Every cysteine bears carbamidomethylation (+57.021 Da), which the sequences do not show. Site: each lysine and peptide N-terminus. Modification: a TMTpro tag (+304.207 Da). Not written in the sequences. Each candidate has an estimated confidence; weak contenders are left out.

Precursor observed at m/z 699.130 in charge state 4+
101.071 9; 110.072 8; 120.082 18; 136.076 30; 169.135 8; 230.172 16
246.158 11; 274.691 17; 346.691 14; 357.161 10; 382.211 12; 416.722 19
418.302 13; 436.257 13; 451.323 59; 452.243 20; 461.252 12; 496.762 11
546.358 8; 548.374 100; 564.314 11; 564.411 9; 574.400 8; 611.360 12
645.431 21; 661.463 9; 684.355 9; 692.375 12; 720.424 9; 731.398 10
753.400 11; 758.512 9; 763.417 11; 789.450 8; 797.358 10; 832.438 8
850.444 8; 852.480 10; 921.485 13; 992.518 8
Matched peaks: 451.323 -> y1 +K; 548.374 -> y2 +P; 274.691 -> y2++; 661.463 -> y3 +L; 436.257 -> b1 +M; 564.314 -> b2 +Q; 692.375 -> b3 +Q; 763.417 -> b4 +A; 850.444 -> b5 +S; 921.485 -> b6 +A; 992.518 -> b7 +A; 832.438 -> b5-H2O; 357.161 -> internal PVC; 382.211 -> internal GQPV; 101.071 -> immonium Q
Peptide call: MQQASAAASEAQGQPVCLLPK (very high, 99%)
Modifications: only the fixed ones | Calculated monoisotopic mass: 2792.4810 Da | Explained intensity: 49% | Bond coverage: 10 of 20 | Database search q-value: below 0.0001 | Protein match: Arginyl-tRNA--protein transferase 1 (Ate1, Q9Z2A5) | Location: 223-243 | Organism: Mus musculus | Observed mass: 2792.491 Da | Residues whose order the peaks leave open: A8-L18

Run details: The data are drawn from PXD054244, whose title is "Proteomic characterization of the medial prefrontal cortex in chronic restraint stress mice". Source organism: Mus musculus. The sample: material: medial prefrontal cortex. The proteins underwent trypsin digestion. The peptides were measured on Orbitrap Fusion Lumos.